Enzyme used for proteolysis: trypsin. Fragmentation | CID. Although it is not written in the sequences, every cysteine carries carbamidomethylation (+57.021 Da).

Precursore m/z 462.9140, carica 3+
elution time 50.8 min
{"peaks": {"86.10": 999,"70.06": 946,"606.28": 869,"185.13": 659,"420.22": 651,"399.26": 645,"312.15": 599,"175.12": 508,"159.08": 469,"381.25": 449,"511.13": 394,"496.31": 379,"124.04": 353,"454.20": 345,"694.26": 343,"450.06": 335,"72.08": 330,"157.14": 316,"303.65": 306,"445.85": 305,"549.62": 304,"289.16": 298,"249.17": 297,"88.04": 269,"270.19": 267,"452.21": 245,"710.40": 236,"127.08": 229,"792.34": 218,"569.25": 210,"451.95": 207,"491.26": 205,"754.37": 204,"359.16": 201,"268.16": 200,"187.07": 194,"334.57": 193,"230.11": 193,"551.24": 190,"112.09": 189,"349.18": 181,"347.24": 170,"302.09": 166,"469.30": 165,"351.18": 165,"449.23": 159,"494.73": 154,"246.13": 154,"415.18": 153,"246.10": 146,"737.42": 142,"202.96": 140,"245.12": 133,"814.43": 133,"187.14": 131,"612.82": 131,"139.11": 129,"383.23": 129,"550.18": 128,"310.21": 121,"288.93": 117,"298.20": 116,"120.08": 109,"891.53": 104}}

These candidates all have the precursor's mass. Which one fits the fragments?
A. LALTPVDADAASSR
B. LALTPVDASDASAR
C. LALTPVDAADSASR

Answer: A (LALTPVDADAASSR). Matched b and y fragment ions: 13 for A, 9 for B and 10 for C.

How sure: confident
Matched peaks: y(1) at 175.12 | y(3) at 349.18 | y(4) at 420.22 | y(5) at 491.26 | y(5) 2+ at 246.13 | y(6) at 606.28 | y(6) 2+ at 303.65 | y(8) at 792.34 | y(10) 2+ at 494.73 | b(2) at 185.13 | b(4) at 399.26 | b(5) at 496.31 | b(7) at 710.40 | y(2)-NH3 at 245.12 | b(4)-H2O at 381.25 | a(2) at 157.14 | internal AS at 159.08 | internal DA at 187.07 | internal AAS at 230.11 | internal PVD at 312.15 | internal ALTP at 383.23 | internal PVDADA at 569.25 | P immonium at 70.06 | V immonium at 72.08 | L/I immonium at 86.10 | D immonium at 88.04 | R-NH3 immonium at 112.09